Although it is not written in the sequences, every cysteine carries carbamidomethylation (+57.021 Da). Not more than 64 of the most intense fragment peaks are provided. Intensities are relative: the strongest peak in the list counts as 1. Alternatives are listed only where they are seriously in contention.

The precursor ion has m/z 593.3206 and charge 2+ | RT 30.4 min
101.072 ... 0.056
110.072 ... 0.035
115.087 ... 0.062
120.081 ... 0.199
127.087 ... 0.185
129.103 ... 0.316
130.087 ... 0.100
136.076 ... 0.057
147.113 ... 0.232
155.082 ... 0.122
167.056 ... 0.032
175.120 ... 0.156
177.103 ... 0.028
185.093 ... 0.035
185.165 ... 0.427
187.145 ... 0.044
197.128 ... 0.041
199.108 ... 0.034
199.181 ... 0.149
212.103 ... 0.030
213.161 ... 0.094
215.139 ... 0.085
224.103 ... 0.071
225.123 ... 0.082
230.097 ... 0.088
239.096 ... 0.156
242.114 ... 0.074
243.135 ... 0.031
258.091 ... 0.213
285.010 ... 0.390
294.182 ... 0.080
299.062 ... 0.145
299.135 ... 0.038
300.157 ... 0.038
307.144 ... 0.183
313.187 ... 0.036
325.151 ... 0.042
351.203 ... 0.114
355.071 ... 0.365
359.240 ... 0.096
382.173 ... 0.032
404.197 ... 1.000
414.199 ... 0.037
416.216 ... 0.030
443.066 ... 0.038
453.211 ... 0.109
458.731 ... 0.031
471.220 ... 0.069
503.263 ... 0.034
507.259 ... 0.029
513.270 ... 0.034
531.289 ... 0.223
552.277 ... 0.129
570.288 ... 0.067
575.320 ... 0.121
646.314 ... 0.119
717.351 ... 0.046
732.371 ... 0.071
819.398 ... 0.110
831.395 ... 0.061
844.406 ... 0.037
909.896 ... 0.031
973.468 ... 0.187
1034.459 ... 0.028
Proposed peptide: LIQNADGDIAR (prob. 0.90)
PTMs: none | Molecular formula: C49H84N16O18 | Calculated monoisotopic mass: 1184.6149 Da | Cleavages seen: 6 of 10 | From protein: ATP-dependent Clp protease ATP-binding subunit ClpX (clpX, A0AA87NLW9) | Position in protein: 162-172 | Neutral mass: 1184.627 Da
Peak assignments:
101.072 ... 0.056 <imm. Q>
110.072 ... 0.035 <unknown>
115.087 ... 0.062 <unknown>
120.081 ... 0.199 <unknown>
127.087 ... 0.185 <unknown>
129.103 ... 0.316 <unknown>
130.087 ... 0.100 <unknown>
136.076 ... 0.057 <unknown>
147.113 ... 0.232 <unknown>
155.082 ... 0.122 <unknown>
167.056 ... 0.032 <unknown>
175.120 ... 0.156 <y1>
177.103 ... 0.028 <unknown>
185.093 ... 0.035 <unknown>
185.165 ... 0.427 <unknown>
187.145 ... 0.044 <unknown>
197.128 ... 0.041 <unknown>
199.108 ... 0.034 <unknown>
199.181 ... 0.149 <a2>
212.103 ... 0.030 <unknown>
213.161 ... 0.094 <unknown>
215.139 ... 0.085 <unknown>
224.103 ... 0.071 <unknown>
225.123 ... 0.082 <unknown>
230.097 ... 0.088 <unknown>
239.096 ... 0.156 <unknown>
242.114 ... 0.074 <unknown>
243.135 ... 0.031 <unknown>
258.091 ... 0.213 <unknown>
285.010 ... 0.390 <unknown>
294.182 ... 0.080 <unknown>
299.062 ... 0.145 <unknown>
299.135 ... 0.038 <unknown>
300.157 ... 0.038 <unknown>
307.144 ... 0.183 <unknown>
313.187 ... 0.036 <unknown>
325.151 ... 0.042 <unknown>
351.203 ... 0.114 <unknown>
355.071 ... 0.365 <unknown>
359.240 ... 0.096 <y3>
382.173 ... 0.032 <unknown>
404.197 ... 1.000 <unknown>
414.199 ... 0.037 <unknown>
416.216 ... 0.030 <unknown>
443.066 ... 0.038 <unknown>
453.211 ... 0.109 <unknown>
458.731 ... 0.031 <unknown>
471.220 ... 0.069 <y9-H2O++>
503.263 ... 0.034 <unknown>
507.259 ... 0.029 <unknown>
513.270 ... 0.034 <unknown>
531.289 ... 0.223 <y5>
552.277 ... 0.129 <unknown>
570.288 ... 0.067 <unknown>
575.320 ... 0.121 <unknown>
646.314 ... 0.119 <y6>
717.351 ... 0.046 <y7>
732.371 ... 0.071 <unknown>
819.398 ... 0.110 <unknown>
831.395 ... 0.061 <y8>
844.406 ... 0.037 <unknown>
909.896 ... 0.031 <unknown>
973.468 ... 0.187 <unknown>
1034.459 ... 0.028 <unknown>

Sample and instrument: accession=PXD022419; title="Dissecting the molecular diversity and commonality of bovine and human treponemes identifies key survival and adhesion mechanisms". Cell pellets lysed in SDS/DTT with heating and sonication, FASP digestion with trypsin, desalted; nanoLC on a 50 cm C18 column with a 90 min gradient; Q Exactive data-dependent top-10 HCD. The sample: organism: Treponema sp. T19; material: cell pellet. For digestion, trypsin was used. Acquisition instrument: Q Exactive.